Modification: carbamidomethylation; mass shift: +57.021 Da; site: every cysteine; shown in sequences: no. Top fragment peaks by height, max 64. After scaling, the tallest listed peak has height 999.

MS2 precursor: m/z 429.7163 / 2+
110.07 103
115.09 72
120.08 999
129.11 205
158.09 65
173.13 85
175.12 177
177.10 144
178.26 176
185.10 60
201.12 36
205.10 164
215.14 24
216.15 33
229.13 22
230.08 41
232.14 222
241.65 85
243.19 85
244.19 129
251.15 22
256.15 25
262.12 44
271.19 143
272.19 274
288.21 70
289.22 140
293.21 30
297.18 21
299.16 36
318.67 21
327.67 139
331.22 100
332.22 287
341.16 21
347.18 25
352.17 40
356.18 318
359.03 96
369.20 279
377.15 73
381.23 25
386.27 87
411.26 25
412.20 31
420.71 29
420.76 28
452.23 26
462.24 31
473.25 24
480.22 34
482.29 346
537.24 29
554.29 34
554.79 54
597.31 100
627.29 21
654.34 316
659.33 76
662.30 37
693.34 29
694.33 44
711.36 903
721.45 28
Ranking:
- FGGDLHGR - 0.99
Mods: none
Mass error: +4.2 ppm
Bond coverage: 7 of 7
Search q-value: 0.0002
Organism: Rhizobium etli
Measured neutral mass: 857.418 Da
Order taken from the database: none
Ion assignments:
- 110.07: imm H
- 120.08: imm F
- 158.09: y1-NH3
- 175.12: y1
- 177.10: a2
- 205.10: b2
- 230.08: int(GGD)
- 232.14: y2
- 241.65: y4++
- 251.15: int(LH)
- 262.12: b3
- 299.16: y5++
- 318.67: y6-H2O++
- 327.67: y6++
- 347.18: y7-H2O++
- 352.17: y3-NH3
- 356.18: y7++
- 369.20: y3
- 377.15: b4
- 420.71: prec-H2O++
- 482.29: y4
- 597.31: y5
- 627.29: b6
- 654.34: y6
- 693.34: y7-H2O
- 694.33: y7-NH3
- 711.36: y7

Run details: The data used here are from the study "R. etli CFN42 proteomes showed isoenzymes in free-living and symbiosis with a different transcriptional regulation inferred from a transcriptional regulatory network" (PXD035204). Sample: Rhizobium etli CFN 42. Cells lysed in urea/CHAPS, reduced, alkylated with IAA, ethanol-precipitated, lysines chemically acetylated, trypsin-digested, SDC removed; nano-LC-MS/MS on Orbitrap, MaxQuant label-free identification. The sample: strain: CFN42; material: bacteroids from root nodules; setting: symbiosis with Phaseolus vulgaris; time: 18 days post-inoculation. The protease used was trypsin. Spectra were recorded on LTQ using HCD fragmentation.